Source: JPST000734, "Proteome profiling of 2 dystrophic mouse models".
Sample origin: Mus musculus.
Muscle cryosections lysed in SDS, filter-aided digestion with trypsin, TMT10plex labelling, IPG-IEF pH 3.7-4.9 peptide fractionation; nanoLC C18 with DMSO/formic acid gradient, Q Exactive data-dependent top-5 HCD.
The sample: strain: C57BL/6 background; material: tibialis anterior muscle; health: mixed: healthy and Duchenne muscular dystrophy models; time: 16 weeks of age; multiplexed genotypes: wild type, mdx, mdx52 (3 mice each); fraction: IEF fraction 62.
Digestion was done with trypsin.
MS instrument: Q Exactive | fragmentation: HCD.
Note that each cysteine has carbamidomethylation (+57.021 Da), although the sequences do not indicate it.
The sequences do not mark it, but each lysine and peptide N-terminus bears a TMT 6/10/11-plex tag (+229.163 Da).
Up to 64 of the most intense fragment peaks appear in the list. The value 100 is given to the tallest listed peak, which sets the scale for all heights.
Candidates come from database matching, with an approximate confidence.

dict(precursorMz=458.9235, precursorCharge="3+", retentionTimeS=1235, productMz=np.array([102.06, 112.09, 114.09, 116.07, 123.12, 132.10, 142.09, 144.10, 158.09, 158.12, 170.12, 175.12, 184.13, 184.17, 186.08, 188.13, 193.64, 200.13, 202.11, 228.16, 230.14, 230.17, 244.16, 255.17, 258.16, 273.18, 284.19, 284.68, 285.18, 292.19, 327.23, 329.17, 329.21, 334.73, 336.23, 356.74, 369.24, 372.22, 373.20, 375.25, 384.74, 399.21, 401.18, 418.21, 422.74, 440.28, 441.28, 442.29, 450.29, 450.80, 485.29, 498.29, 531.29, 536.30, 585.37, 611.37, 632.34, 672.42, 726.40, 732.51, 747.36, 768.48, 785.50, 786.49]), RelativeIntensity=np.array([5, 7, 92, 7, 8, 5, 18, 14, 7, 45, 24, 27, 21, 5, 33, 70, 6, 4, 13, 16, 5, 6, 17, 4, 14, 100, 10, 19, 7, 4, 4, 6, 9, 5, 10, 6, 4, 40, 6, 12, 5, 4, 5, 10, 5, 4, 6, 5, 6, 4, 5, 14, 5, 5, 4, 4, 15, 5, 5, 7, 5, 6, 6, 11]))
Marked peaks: 175.12 = y1 +R; 418.21 = y3 +NE; 531.29 = y4 +L; 632.34 = y5 +T; 747.36 = y6 +D; 193.64 = b1++ +R; 258.16 = b2++ +E; 372.22 = b4++ +ID; 422.74 = b5++ +T; 536.30 = b7++ +LN; 158.09 = y1-NH3; 401.18 = y3-NH3; 498.29 = b2-NH3; 611.37 = b3-NH3; 726.40 = b4-NH3; 102.06 = imm E; 112.09 = imm R-NH3; 230.17 = whole tag
Call: REIDTLNER
Probability: 99%
Modifications: only the fixed ones
Calculated monoisotopic mass: 1373.7466 Da
Precursor mass error: +1.5 ppm
Explained intensity: 21%
Cleavages seen: 8 of 8
From protein: WD repeat-containing protein 37 (Wdr37, Q8CBE3)
Protein positions: 81-89
Observed mass: 1373.749 Da
Order not shown by the fragments: none